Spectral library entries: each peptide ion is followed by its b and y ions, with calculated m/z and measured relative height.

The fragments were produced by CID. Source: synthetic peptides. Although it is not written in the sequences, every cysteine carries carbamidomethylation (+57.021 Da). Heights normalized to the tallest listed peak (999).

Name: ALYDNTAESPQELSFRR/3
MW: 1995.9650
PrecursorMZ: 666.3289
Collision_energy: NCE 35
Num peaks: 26
239.648 1 y3++
283.164 2 y4++
331.220 2 y2
348.192 29 b3
404.227 1 y6++
463.219 30 b4
468.257 1 y7++
478.288 1 y3
516.783 19 y8++
560.299 114 y9++
565.320 12 y4
577.262 21 b5
624.820 122 y10++
660.339 151 y11++
678.309 11 b6
678.405 11 y5
710.863 102 y12++
749.346 6 b7
767.884 142 y13++
825.398 301 y14++
878.389 14 b8
906.929 999 y15++
1062.474 1 b10
1119.591 1 y9
1319.575 1 b12
1319.670 1 y11

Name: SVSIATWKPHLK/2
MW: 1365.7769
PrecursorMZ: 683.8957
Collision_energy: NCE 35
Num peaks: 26
260.197 103 y2
274.140 71 b3
387.224 30 b4
397.256 90 y3
437.245 7 b8++
455.269 54 y7++
458.261 75 b5
490.787 202 y8++
494.309 999 y4
547.329 163 y9++
554.301 413 b10++
559.309 70 b6
590.846 717 y10++
610.843 225 b11++
622.404 413 y5
640.380 48 y11++
745.388 136 b7
808.483 564 y6
873.483 66 b8
909.531 880 y7
970.536 26 b9
980.568 822 y8
1093.652 76 y9
1107.595 199 b10
1180.684 132 y10
1220.679 153 b11

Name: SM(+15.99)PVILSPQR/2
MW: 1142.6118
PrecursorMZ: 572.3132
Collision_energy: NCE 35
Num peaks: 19
175.119 3 y1
235.075 202 b2
303.178 2 y2
332.127 4 b3
357.219 6 y6++
400.230 96 y3
431.196 125 b4
455.279 468 y8++
487.262 265 y4
528.797 8 y9++
544.280 174 b5
600.346 258 y5
657.364 152 b6
713.430 197 y6
744.396 56 b7
812.499 16 y7
841.449 2 b8
909.552 999 y8
969.507 10 b9

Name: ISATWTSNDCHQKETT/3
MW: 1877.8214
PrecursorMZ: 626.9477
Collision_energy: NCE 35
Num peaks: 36
201.123 47 b2
221.113 5 y2
272.160 11 b3
350.156 5 y3
372.188 3 y6++
373.208 41 b4
452.203 46 y7++
478.251 17 y4
509.717 11 y8++
559.287 39 b5
566.738 32 y9++
606.309 38 y5
610.254 173 y10++
637.267 1 b11++
660.778 394 y11++
701.296 11 b12++
743.368 7 y6
747.367 7 b7
753.818 519 y12++
765.344 10 b13++
804.341 430 y13++
829.865 26 b14++
839.860 999 y14++
861.410 6 b8
880.389 43 b15++
883.376 573 y15++
903.399 10 y7
976.437 8 b9
1018.426 5 y8
1132.469 2 y9
1136.468 1 b10
1219.501 2 y10
1273.527 1 b11
1320.548 2 y11
1401.585 1 b12
1506.628 1 y12

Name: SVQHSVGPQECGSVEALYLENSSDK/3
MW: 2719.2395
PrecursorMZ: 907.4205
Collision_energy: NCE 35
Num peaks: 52
262.140 6 y2
270.132 1 b5++
315.166 5 b3
348.177 3 b7++
349.172 44 y3
436.204 61 y4
452.225 13 b4
460.733 9 b9++
478.222 5 y8++
525.254 35 b10++
534.764 18 y9++
539.257 17 b5
550.247 198 y5
570.283 5 y10++
605.269 31 b11++
633.780 30 b12++
638.326 56 b6
677.296 97 b13++
679.289 440 y6
684.338 18 y12++
695.347 65 b7
726.830 255 b14++
727.854 45 y13++
756.365 29 y14++
791.352 244 b15++
792.373 562 y7
792.400 562 b8
836.380 29 y15++
883.412 845 b17++
900.901 1 y16++
920.458 58 b9
955.437 999 y8
1013.457 128 y18++
1049.501 76 b10
1068.521 332 y9
1135.018 33 y21++
1139.558 272 y10
1203.547 4 y22++
1209.532 35 b11
1266.553 10 b12
1267.577 21 y23++
1268.600 387 y11
1353.585 21 b13
1367.669 81 y12
1452.654 15 b14
1454.701 21 y13
1511.722 33 y14
1581.696 9 b15
1652.733 6 b16
1671.753 15 y15
1765.817 8 b17
1800.796 3 y16

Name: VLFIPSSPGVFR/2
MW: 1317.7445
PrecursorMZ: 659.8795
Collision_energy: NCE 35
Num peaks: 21
213.160 2 b2
331.685 1 y6++
360.228 568 b3
375.201 6 y7++
421.256 1 y3
473.312 470 b4
478.277 3 y4
570.365 21 b5
575.330 74 y5
610.345 7 y11++
662.362 8 y6
744.429 36 b7
749.394 42 y7
841.482 1 b8
846.447 999 y8
898.503 1 b9
959.531 107 y9
997.572 20 b10
1106.599 113 y10
1144.640 5 b11
1219.683 1 y11

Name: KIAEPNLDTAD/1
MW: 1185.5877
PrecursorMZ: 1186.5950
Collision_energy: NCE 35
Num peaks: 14
421.157 8 y4
442.266 92 b4
534.241 57 y5
539.319 44 b5
648.284 22 y6
653.362 207 b6
745.336 999 y7
766.446 171 b7
874.379 66 y8
881.473 418 b8
945.416 56 y9
982.520 102 b9
1053.557 197 b10
1058.500 21 y10

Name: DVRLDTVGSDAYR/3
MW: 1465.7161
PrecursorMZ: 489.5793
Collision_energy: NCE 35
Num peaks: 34
175.119 27 y1
186.106 3 b3++
205.113 1 y3++
215.103 17 b2
300.161 14 b5++
306.143 82 y5++
334.654 380 y6++
338.182 87 y2
350.685 141 b6++
371.204 13 b3
384.188 90 y7++
400.219 534 b7++
409.219 146 y3
428.730 215 b8++
434.712 29 y8++
472.246 234 b9++
484.288 11 b4
524.246 237 y4
529.759 113 b10++
548.767 3 y10++
565.278 103 b11++
599.315 70 b5
611.278 185 y5
626.818 49 y11++
646.810 36 b12++
668.300 999 y6
700.362 486 b6
767.368 167 y7
799.431 369 b7
856.452 41 b8
868.416 1 y8
943.484 1 b9
1096.527 1 y10
1129.548 1 b11

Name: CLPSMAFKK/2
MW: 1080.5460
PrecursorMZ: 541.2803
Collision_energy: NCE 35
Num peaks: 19
247.160 40 y4++
274.122 189 b2
275.208 24 y2
356.197 5 y6++
371.175 12 b3
404.723 79 y7++
422.276 13 y3
458.207 8 b4
461.265 23 y8++
468.228 12 b8++
493.313 26 y4
589.247 17 b5
624.354 15 y5
660.284 11 b6
711.386 24 y6
807.353 22 b7
808.439 999 y7
921.523 3 y8
935.448 30 b8

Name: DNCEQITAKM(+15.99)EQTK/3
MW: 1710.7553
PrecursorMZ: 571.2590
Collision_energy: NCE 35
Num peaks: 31
230.077 58 b2
248.160 4 y2
253.134 1 y4++
376.219 9 y3
390.700 78 y6++
426.218 84 y7++
476.742 333 y8++
505.262 13 y4
519.150 17 b4
530.740 7 b9++
533.284 207 y9++
597.313 180 y10++
604.258 2 b10++
647.209 13 b5
652.297 75 y5
661.835 521 y11++
668.779 6 b11++
741.850 999 y12++
760.293 15 b6
780.392 7 y6
783.332 9 b13++
798.871 6 y13++
851.429 4 y7
861.341 4 b7
932.378 4 b8
952.477 5 y8
1060.473 1 b9
1065.561 1 y9
1193.620 1 y10
1207.508 1 b10
1336.551 1 b11

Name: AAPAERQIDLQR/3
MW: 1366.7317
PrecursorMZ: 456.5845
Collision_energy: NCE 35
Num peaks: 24
143.081 83 b2
175.119 16 y1
240.134 14 b3
266.148 8 y4++
298.661 4 b6++
303.178 5 y2
311.171 24 b4
362.690 24 b7++
416.262 19 y3
419.233 78 b8++
440.214 19 b5
464.770 22 y7++
476.746 18 b9++
529.291 74 y8++
531.289 55 y4
564.810 79 y9++
596.315 16 b6
597.317 2 b11++
613.336 999 y10++
644.373 16 y5
648.855 22 y11++
724.374 7 b7
772.431 2 y6
837.458 1 b8

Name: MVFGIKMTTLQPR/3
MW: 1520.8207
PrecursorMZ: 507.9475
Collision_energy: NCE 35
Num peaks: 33
175.119 5 y1
200.619 2 y3++
231.116 103 b2
257.161 4 y4++
272.172 26 y2
307.685 7 y5++
338.696 1 b6++
358.208 3 y6++
378.185 16 b3
400.230 42 y3
404.216 3 b7++
423.729 6 y7++
435.206 8 b4
487.776 37 y8++
513.314 15 y4
544.318 19 y9++
548.290 21 b5
561.806 7 b10++
572.829 99 y10++
614.362 17 y5
625.835 20 b11++
646.363 999 y11++
674.362 53 b12++
676.385 7 b6
695.897 93 y12++
715.410 8 y6
807.426 4 b7
846.450 5 y7
908.473 4 b8
974.545 1 y8
1009.521 6 b9
1122.605 1 b10
1250.664 1 b11